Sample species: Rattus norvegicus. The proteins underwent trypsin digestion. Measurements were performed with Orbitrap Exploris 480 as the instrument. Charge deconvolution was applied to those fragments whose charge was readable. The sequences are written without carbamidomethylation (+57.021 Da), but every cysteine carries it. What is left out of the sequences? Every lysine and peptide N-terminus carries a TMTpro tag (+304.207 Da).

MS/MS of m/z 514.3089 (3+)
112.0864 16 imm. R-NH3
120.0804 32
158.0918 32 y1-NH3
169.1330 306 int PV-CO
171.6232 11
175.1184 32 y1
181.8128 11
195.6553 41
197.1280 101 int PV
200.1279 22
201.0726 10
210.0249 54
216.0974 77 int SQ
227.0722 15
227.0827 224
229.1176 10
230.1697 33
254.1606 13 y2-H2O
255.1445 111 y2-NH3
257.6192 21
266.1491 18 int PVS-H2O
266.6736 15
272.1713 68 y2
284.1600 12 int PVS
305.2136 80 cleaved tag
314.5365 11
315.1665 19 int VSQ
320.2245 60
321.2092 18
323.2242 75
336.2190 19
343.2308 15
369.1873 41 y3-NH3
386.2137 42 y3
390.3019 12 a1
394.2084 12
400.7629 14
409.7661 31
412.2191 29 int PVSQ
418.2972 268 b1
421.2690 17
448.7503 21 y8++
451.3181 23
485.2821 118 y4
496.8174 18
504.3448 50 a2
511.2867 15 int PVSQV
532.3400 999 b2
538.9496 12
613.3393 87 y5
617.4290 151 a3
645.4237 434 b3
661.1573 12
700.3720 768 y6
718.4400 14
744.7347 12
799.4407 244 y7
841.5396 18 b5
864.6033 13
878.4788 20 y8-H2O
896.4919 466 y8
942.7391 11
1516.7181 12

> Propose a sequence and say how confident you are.
LNIPVSQVNPR
P(correct): 99%

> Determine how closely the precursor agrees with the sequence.
The error is -0.6 ppm, given a calculated m/z of 514.3092.

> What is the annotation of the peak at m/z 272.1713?
The ion y2 gives the peak at m/z 272.1713; it corresponds to the last 2 residues (PR), charge 1+.